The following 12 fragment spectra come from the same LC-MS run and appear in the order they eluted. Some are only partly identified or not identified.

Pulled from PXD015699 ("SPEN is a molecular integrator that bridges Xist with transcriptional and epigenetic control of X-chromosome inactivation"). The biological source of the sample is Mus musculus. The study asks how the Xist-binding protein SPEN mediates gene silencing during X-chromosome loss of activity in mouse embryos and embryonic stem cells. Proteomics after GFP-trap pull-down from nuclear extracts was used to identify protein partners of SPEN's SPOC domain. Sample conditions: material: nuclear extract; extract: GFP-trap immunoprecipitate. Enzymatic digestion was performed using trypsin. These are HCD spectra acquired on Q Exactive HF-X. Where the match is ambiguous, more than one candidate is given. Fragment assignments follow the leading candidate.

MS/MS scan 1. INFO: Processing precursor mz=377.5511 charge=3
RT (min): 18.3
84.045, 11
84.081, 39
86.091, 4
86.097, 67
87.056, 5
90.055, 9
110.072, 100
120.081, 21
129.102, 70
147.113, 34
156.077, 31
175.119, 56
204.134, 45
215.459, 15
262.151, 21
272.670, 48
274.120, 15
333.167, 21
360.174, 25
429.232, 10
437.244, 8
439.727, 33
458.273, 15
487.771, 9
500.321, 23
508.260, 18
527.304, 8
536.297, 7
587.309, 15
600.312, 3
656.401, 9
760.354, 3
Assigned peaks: [(175.119, "y1+"), (272.670, "y4++"), (437.244, "y7++"), (487.771, "y8++"), (458.273, "b4+"), (587.309, "b5+"), (429.232, "b7++"), (527.304, "y4-NH3+"), (84.045, "immonium E-H2O"), (86.097, "immonium L/I"), (87.056, "immonium N")]
Potential peptides:
  RTSIENRVR, probability 99%
Protein's organism: Mus musculus; Residues the ladder does not order: S3-I4, N6-R7

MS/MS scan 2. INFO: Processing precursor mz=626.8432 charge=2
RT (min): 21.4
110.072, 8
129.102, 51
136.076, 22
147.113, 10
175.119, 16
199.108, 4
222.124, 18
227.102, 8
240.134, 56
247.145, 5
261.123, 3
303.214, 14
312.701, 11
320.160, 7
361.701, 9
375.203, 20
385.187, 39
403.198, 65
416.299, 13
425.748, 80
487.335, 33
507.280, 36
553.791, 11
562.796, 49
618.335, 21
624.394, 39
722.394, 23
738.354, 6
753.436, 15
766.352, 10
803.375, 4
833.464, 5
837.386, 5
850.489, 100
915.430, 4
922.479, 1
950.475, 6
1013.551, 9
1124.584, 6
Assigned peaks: [(147.113, "y1+"), (303.214, "y2+"), (416.299, "y3+"), (487.335, "y4+"), (624.394, "y5+"), (312.701, "y5++"), (753.436, "y6+"), (850.489, "y7+"), (425.748, "y7++"), (1013.551, "y8+"), (507.280, "y8++"), (240.134, "b2+"), (403.198, "b3+"), (766.352, "b6+"), (837.386, "b7+"), (950.475, "b8+"), (553.791, "b9++"), (129.102, "y1-H2O+"), (833.464, "y7-NH3+"), (222.124, "b2-H2O+"), (385.187, "b3-H2O+"), (375.203, "a3+"), (738.354, "a6+"), (922.479, "a8+"), (618.335, "precursor-NH3++"), (199.108, "int(PE-CO)"), (227.102, "int(PE)"), (261.123, "int(YP)"), (110.072, "immonium H"), (136.076, "immonium Y")]
Potential peptides:
  [-17.0265]-QKYPEHAIRK, probability 99%
Protein's organism: Mus musculus; Residues the ladder does not order: Q1-K2

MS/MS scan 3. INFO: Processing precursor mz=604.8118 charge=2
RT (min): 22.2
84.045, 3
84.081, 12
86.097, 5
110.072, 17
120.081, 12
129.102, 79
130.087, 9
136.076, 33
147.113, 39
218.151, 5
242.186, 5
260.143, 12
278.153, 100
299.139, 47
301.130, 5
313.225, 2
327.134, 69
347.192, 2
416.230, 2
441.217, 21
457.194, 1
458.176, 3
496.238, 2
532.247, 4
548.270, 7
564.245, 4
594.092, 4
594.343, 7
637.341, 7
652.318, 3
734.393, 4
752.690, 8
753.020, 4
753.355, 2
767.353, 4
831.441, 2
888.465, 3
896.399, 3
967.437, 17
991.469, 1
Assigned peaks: [(147.113, "y1+"), (218.151, "y2+"), (347.192, "y3+"), (767.353, "y6+"), (896.399, "y7+"), (967.437, "y8+"), (548.270, "y9++"), (242.186, "b2+"), (313.225, "b3+"), (991.469, "b8+"), (496.238, "b8++"), (129.102, "y1-H2O+"), (130.087, "y1-NH3+"), (84.045, "immonium E-H2O"), (84.081, "immonium K-NH3"), (86.097, "immonium L/I"), (136.076, "immonium Y")]
Potential peptides:
  LKAEYQEEAK, probability 99%
Protein's organism: Mus musculus; Residues the ladder does not order: Y5-E7

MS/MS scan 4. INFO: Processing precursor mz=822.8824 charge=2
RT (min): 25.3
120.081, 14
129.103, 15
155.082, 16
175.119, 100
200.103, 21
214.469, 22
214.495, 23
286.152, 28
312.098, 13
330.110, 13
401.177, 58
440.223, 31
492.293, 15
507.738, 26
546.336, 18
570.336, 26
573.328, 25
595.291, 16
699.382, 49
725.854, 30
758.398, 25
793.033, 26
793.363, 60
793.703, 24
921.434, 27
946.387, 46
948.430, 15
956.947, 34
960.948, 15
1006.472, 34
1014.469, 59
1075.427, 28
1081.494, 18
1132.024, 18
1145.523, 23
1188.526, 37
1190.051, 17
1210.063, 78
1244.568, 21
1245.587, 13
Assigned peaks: [(175.119, "y1+"), (570.336, "y5+"), (699.382, "y6+"), (1244.568, "y11+"), (286.152, "b2+"), (401.177, "b3+"), (946.387, "b8+"), (1075.427, "b9+"), (1188.526, "b10+"), (440.223, "y4-NH3+")]
Potential peptides:
  REDQTNSDELPGQR, probability 90%
Protein's organism: Mus musculus; Residues the ladder does not order: R1-E2, Q4-D8, P11-Q13

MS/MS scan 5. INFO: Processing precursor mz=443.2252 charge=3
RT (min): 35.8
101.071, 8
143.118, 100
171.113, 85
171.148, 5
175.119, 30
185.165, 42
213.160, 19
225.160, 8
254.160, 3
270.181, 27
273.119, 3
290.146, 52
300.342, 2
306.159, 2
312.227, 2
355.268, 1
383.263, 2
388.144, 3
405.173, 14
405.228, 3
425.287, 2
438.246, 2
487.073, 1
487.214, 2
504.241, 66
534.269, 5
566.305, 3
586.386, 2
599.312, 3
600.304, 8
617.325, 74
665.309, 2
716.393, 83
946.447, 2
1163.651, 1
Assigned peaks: [(175.119, "y1+"), (306.159, "y2+"), (405.228, "y3+"), (534.269, "y4+"), (665.309, "y5+"), (946.447, "y8+"), (600.304, "y10++"), (566.305, "b6+"), (101.071, "a2+")]
Potential peptides:
  GAPRPSPMEVMR, probability 90%
Residues the ladder does not order: G1-A2, P3-R4, P5-S6

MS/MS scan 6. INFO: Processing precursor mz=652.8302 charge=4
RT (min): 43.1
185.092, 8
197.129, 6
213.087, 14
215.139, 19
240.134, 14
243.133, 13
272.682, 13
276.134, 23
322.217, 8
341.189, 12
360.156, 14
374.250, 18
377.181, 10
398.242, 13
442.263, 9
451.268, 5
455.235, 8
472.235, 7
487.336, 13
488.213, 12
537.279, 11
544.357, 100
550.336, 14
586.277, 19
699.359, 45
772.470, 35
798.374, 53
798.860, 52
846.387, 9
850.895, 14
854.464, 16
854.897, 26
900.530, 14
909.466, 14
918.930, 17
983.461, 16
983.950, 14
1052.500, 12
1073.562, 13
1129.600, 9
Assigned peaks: [(374.250, "y3+"), (487.336, "y4+"), (544.357, "y5+"), (272.682, "y5++"), (322.217, "y6++"), (772.470, "y7+"), (900.530, "y8+"), (243.133, "b2+"), (1052.500, "b11+"), (854.897, "b16++"), (918.930, "b17++"), (983.461, "b18++"), (586.277, "b12-H2O++"), (846.387, "b16-NH3++"), (215.139, "a2+")]
Potential peptides:
  LEEGHSSAVAAHYNELQEVGLAKR, probability 90%
Protein's organism: Mus musculus; Residues the ladder does not order: L1-E2, E3-A11, H12-L16, A22-R24

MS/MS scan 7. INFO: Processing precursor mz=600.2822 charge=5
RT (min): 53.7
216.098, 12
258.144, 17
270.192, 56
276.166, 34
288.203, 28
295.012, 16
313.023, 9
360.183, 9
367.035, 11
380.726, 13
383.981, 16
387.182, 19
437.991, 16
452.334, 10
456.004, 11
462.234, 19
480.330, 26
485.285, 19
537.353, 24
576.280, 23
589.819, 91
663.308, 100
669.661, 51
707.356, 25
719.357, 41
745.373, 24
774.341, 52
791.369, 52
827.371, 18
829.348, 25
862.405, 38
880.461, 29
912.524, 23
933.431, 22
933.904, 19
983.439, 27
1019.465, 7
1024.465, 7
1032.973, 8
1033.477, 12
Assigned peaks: [(462.234, "y3+"), (576.280, "y4+"), (663.308, "y5+"), (791.369, "y6+"), (862.405, "y7+"), (933.431, "y8+"), (933.904, "b16++"), (983.439, "b17++"), (1032.973, "b18++"), (258.144, "y2-H2O+"), (774.341, "y6-NH3+"), (387.182, "y6-H2O++"), (1024.465, "b18-NH3++"), (1033.477, "b18++ isotope")]
Potential peptides:
  NSQDDYDEERKTNLSAVVAAQSNWEK, probability 90%
Protein's organism: Mus musculus; Residues the ladder does not order: N1-A16, W24-K26

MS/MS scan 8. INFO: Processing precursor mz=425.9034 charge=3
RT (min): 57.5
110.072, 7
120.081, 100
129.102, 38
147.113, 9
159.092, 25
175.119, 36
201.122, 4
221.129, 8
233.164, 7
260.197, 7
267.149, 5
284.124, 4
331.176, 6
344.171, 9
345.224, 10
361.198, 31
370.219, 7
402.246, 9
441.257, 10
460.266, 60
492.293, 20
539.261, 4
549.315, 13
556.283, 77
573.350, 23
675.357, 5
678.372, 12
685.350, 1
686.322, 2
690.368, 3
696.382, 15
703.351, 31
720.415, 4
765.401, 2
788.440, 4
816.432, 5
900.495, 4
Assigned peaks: [(175.119, "y1+"), (361.198, "y2+"), (460.266, "y3+"), (573.350, "y4+"), (720.415, "y5+"), (370.219, "b4+"), (441.257, "b5+"), (221.129, "b5++"), (556.283, "b6+"), (703.351, "b7+"), (816.432, "b8+"), (344.171, "y2-NH3+"), (120.081, "b2-NH3++"), (539.261, "b6-NH3+"), (686.322, "b7-NH3+"), (675.357, "a7+"), (788.440, "a8+"), (159.092, "immonium W")]
Potential peptides:
  RVGGADFLVWR, probability 99%
Protein's organism: Mus musculus; Residues the ladder does not order: R1-G4

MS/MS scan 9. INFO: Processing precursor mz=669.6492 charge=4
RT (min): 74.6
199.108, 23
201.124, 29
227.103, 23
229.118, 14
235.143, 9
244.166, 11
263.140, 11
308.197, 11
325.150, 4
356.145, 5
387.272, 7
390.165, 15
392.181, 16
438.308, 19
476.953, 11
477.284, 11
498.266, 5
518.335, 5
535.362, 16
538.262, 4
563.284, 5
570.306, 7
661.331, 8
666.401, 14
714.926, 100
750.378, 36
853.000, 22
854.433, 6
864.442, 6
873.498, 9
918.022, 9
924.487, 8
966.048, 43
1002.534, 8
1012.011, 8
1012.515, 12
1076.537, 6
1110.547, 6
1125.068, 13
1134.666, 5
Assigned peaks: [(387.272, "y3+"), (666.401, "y11++"), (714.926, "y12++"), (476.953, "y12+++"), (853.000, "y14++"), (966.048, "y16++"), (438.308, "b4+"), (535.362, "b5+"), (1134.666, "b10+"), (308.197, "b3-NH3+"), (518.335, "b5-NH3+"), (199.108, "int(PE-CO)"), (227.103, "int(PE)"), (390.165, "int(PEY)"), (477.284, "y12+++ isotope")]
Potential peptides:
  KVPIPPIPEYLPPVNLIHRDVLR, probability 90%
Protein's organism: Mus musculus; Residues the ladder does not order: K1-I4, P6-I7, P8-E9, P13-D20, V21-R23

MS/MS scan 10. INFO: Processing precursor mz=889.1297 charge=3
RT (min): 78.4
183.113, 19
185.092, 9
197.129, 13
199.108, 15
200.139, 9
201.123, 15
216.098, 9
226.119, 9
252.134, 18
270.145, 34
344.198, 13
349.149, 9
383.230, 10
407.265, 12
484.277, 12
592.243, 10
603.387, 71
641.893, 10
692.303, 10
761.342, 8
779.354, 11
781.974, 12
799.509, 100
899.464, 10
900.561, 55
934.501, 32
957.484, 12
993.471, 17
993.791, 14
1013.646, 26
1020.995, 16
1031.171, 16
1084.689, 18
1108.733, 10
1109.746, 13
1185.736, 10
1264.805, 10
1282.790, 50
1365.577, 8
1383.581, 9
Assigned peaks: [(407.265, "y3+"), (603.387, "y5+"), (799.509, "y7+"), (900.561, "y8+"), (1013.646, "y9+"), (1084.689, "y10+"), (1185.736, "y11+"), (1282.790, "y12+"), (641.893, "y12++"), (201.123, "b2+"), (779.354, "b8+"), (1383.581, "b14+"), (183.113, "b2-H2O+"), (270.145, "b3-H2O+"), (761.342, "b8-H2O+"), (1365.577, "b14-H2O+"), (185.092, "int(SP)"), (197.129, "int(PV)"), (199.108, "int(TP)"), (216.098, "int(SQ)"), (344.198, "int(PVF)"), (383.230, "int(PTAL)"), (484.277, "int(PTALT)")]
Potential peptides:
  VTSPSSGYSSQSNTPTALTPVPVFLK, probability 90%
Protein's organism: Mus musculus; Residues the ladder does not order: V1-T2, S3-Y8, S9-T14, P20-V21, P22-V23, F24-K26

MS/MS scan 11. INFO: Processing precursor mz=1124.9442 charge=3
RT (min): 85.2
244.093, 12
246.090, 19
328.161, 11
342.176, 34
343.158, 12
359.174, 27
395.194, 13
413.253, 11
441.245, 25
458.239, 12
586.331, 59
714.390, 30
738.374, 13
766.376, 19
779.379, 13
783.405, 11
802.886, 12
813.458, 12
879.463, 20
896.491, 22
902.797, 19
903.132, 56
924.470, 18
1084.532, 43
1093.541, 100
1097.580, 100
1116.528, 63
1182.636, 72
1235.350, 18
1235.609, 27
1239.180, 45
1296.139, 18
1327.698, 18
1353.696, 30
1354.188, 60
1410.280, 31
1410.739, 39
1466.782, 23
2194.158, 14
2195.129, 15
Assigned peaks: [(2194.158, "y19+"), (1097.580, "y19++"), (1182.636, "y21++"), (1239.180, "y22++"), (1466.782, "y26++"), (342.176, "b3+"), (441.245, "b4+"), (783.405, "b7+"), (896.491, "b8+"), (766.376, "b7-NH3+"), (879.463, "b8-NH3+"), (413.253, "a4+"), (328.161, "int(NNV)")]
Potential peptides:
  INNVIDNLIVAPGTFEVQIEEVRQVGSYKK, probability 60%

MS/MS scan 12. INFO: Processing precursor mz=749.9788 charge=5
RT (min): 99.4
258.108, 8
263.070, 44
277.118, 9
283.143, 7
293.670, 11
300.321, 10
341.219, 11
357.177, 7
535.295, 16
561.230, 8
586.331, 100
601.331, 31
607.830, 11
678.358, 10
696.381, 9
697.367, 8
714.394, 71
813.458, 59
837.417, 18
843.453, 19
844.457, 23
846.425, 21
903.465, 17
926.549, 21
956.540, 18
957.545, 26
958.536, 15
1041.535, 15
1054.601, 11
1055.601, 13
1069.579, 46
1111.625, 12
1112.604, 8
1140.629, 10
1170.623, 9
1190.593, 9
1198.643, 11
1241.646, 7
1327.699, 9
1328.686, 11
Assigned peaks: [(1069.579, "y9+"), (535.295, "y9++"), (1140.629, "y10+"), (678.358, "y12++"), (607.830, "b11++"), (846.425, "b15++"), (837.417, "b15-H2O++")]
Potential peptides:
  FRADTGLKLPDFQDSIFEYFNTAPLAHDLTFR, probability 60%